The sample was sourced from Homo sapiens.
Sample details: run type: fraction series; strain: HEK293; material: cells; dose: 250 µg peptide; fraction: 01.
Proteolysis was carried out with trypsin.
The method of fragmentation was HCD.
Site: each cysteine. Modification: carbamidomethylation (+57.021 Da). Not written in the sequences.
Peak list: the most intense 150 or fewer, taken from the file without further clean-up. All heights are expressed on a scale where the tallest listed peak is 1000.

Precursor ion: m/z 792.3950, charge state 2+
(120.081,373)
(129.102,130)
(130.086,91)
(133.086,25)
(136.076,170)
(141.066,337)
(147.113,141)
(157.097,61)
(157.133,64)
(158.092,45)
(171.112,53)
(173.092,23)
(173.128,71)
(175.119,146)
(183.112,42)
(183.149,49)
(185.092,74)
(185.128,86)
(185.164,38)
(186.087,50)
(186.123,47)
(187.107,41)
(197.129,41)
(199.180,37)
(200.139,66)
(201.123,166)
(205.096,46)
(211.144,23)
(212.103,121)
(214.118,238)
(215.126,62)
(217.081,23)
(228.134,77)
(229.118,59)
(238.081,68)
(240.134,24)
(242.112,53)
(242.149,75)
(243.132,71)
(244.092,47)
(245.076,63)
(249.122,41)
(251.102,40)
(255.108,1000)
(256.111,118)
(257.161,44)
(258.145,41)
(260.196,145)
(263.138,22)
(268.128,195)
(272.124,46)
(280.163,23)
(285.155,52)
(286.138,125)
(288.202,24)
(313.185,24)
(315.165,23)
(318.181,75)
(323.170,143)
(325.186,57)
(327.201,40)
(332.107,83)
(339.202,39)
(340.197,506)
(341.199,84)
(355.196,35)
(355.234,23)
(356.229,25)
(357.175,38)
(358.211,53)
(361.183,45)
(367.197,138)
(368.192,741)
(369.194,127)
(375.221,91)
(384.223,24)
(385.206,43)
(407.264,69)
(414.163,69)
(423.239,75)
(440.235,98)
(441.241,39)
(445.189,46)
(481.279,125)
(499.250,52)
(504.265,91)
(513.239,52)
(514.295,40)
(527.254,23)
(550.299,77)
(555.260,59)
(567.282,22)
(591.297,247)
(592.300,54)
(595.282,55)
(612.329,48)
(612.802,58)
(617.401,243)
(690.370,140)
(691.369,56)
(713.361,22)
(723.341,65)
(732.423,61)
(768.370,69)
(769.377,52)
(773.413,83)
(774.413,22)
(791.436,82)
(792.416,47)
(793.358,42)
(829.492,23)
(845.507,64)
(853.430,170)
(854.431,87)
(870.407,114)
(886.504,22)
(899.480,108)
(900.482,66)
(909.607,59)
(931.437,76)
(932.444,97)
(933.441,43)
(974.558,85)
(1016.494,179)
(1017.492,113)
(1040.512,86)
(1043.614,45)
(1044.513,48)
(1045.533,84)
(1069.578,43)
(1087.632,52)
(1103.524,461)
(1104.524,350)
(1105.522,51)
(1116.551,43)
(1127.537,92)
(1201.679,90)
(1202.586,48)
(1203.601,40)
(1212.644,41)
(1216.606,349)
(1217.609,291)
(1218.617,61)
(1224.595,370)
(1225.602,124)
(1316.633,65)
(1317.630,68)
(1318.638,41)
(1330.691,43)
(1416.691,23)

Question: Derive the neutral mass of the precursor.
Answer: Subtract 1.00728 from the m/z and multiply the result by 2: 1582.775 Da.

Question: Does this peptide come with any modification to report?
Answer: Yes - carbamylation on the N-terminus.

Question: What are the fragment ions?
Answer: y1 +K at 147.113; y2 +L at 260.196; y3 +D at 375.221; y4 +E at 504.265; y5 +S at 591.297; y6 +V at 690.370; y7 +Y at 853.430; y8 +Y at 1016.494; y9 +S at 1103.524; y10 +I at 1216.606; b1 +(+43.01)-P at 141.066; b2 +N at 255.108; b3 +I at 368.192; b4 +I at 481.279; y1-H2O at 129.102; y1-NH3 at 130.086; b2-NH3 at 238.081; b5-H2O at 550.299; b6-H2O at 713.361; a3 at 340.197; int IS-CO at 173.128; int IS-H2O at 183.112; int VS at 187.107; int NI-CO at 200.139; int IS at 201.123; int SE at 217.081; int NI at 228.134; int DL at 229.118; int ED at 245.076; int SY at 251.102; int YV at 263.138; int SED at 332.107; int SYY at 414.163; int SEDL at 445.189; immonium Y at 136.076; b2 iso1 at 256.111; a3 iso1 at 341.199; b3 iso1 at 369.194; y5 iso1 at 592.300; y6 iso1 at 691.369; y7 iso1 at 854.431; y8 iso1 at 1017.492; y9 iso1 at 1104.524; y9 iso2 at 1105.522; y10 iso1 at 1217.609; y10 iso2 at 1218.617

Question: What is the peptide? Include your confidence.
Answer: (+43.01)-PNIISYYVSEDLK (confidence 99%)

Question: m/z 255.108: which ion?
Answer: The identity of the m/z 255.108 peak is b2: the first 2 residues (PN), charge 1+.

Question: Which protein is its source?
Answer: Switch-associated protein 70 (SWAP70, Q9UH65), residues 236 to 248.

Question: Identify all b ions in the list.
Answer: b1, b2, b3 and b4.